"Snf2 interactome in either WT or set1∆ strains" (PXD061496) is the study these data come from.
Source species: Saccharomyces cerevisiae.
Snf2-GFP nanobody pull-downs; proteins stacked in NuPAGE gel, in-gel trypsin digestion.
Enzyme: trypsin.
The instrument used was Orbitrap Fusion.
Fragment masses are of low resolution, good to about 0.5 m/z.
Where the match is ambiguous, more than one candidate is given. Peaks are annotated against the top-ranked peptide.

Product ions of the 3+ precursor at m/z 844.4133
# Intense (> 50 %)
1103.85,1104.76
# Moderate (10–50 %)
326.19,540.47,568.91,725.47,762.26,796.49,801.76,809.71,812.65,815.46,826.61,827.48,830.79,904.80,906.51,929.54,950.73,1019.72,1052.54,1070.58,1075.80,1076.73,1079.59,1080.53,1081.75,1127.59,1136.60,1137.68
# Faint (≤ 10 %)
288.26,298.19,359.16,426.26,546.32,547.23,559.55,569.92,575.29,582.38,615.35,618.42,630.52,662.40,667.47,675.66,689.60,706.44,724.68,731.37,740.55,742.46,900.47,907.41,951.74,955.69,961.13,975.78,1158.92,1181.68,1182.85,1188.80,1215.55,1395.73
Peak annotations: no assignments
Putative IDs: unassigned